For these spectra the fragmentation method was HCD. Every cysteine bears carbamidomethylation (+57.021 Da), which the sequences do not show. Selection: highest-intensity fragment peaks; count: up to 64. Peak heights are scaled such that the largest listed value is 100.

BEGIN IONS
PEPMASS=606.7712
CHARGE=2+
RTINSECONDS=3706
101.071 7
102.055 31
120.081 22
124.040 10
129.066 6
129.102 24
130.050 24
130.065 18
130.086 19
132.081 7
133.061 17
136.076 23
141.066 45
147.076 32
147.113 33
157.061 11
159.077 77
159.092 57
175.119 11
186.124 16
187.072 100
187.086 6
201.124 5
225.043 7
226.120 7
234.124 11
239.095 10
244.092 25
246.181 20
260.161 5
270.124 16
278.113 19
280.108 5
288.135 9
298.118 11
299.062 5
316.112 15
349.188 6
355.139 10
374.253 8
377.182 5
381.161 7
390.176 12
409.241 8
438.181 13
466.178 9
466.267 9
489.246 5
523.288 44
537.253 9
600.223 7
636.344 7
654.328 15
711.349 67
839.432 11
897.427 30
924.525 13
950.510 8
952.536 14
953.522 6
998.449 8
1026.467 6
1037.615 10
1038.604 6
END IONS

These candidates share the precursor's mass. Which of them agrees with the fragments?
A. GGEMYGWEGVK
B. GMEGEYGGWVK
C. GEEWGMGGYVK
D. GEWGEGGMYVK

Pick C, GEEWGMGGYVK.

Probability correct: 0.99
Peaks accounted for: 102.055 = immonium E | 129.102 = y1-H2O+ | 130.086 = y1-NH3+ | 136.076 = immonium Y | 147.113 = y1+ | 159.077 = a2+ | 159.092 = immonium W | 187.072 = b2+ | 246.181 = y2+ | 278.113 = internal-GGY | 316.112 = b3+ | 377.182 = internal-GGYV | 409.241 = y3+ | 466.267 = y4+ | 523.288 = y5+ | 654.328 = y6+ | 711.349 = y7+ | 897.427 = y8+ | 1026.467 = y9+